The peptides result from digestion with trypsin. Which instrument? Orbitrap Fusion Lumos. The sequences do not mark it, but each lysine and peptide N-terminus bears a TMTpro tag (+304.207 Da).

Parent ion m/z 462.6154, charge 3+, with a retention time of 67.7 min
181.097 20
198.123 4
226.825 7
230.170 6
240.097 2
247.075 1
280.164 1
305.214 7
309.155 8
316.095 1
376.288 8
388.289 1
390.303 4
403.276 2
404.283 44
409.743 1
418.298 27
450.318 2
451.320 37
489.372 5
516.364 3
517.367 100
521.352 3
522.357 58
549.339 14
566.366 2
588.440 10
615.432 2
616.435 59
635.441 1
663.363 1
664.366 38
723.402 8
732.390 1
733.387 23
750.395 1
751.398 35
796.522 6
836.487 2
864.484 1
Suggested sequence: LMDSIAK
How sure: 99%
Next best: n/a
PTMs: only the fixed ones
Formula: C49[13C]14H110N10[15N]4O17S
Calculated monoisotopic mass: 1384.8245 Da
Error: -0.1 ppm
Matched intensity: 46%
Backbone bonds with an ion: 6 of 6
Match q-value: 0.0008
Residues whose order the peaks leave open: none
Peak assignments: int. MD = 247.08 | tag ion = 305.21 | a1 = 390.30 | b1 = 418.30 | y1 = 451.32 | y2 = 522.36 | b2 = 549.34 | y3 = 635.44 | b3 = 664.37 | a4 = 723.40 | b4-H2O = 733.39 | b4 = 751.40 | a5 = 836.49 | b5 = 864.48